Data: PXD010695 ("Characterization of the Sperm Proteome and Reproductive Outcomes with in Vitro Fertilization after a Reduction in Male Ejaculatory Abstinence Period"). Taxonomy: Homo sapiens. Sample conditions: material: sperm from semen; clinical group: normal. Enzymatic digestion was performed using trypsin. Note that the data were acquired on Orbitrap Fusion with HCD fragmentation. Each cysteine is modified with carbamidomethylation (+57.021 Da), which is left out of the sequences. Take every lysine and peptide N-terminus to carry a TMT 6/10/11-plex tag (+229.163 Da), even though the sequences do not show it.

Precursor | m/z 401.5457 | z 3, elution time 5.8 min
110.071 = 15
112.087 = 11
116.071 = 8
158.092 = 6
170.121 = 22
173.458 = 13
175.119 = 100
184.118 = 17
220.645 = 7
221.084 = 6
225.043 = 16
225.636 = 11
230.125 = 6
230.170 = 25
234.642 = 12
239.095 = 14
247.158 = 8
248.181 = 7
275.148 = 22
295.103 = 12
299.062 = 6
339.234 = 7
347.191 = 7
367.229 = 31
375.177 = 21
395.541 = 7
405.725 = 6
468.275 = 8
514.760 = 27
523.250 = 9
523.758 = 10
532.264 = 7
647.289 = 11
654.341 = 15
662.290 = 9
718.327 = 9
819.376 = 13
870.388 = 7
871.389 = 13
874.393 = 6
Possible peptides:
#1 HTADRW[Dioxidation]R | very likely
Mods: dioxidation on W6 | Chemical formula: C48[13C]4H80N17[15N]O15 | Theoretical neutral mass: 1201.6155 Da | Error: -0.2 ppm | Matched intensity: 67% | Backbone bonds with an ion: 5 of 6 | Protein match: Heat shock protein beta-1 (HSPB1, P04792) | Position in protein: 90-96 | Protein's organism: Homo sapiens | Observed mass: 1201.615 Da | Order not fixed by the main ion series: A3-D4
Labelled peaks:
y1: 175.119
y3++: 275.148
b1: 367.229
b1++: 184.118
b2: 468.275
b2++: 234.642
b4: 654.341
b5++: 405.725
b6++: 514.760
y1-NH3: 158.092
y2-H2O: 375.177
y3-NH3: 532.264
y4-NH3: 647.289
y5-NH3: 718.327
y6-NH3: 819.376
b2-H2O++: 225.636
a1: 339.234
parent-H2O+++: 395.541
Imm-H: 110.071
Imm-R-NH3: 112.087
tag ion: 230.170